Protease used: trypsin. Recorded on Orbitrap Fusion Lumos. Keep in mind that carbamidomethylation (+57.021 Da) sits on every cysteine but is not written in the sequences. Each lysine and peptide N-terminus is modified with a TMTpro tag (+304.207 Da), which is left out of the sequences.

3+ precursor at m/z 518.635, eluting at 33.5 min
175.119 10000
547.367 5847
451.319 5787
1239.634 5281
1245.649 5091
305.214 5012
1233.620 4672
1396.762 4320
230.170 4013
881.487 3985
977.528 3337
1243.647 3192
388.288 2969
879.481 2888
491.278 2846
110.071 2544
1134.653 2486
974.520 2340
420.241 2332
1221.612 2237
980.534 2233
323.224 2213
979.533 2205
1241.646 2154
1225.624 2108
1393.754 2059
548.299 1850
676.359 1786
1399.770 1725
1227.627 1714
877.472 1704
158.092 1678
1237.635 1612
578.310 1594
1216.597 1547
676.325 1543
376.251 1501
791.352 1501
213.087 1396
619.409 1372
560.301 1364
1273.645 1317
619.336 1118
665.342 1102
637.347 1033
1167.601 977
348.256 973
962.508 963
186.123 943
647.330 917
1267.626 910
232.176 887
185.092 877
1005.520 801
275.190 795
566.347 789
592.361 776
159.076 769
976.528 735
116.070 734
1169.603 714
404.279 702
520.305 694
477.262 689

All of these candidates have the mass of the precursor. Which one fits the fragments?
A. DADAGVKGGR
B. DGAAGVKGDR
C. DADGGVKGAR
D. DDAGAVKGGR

DGAAGVKGDR, listed as B. b and y ions matched: 4 for A, 7 for B, 4 for C and 3 for D.

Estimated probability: 99%
Fragment annotation: 158.092 is y1-NH3, 175.119 is y1, 305.214 is cleaved tag, 420.241 is b1, 477.262 is b2, 520.305 is a3, 548.299 is b3, 619.336 is b4, 676.359 is b5, 1134.653 is y9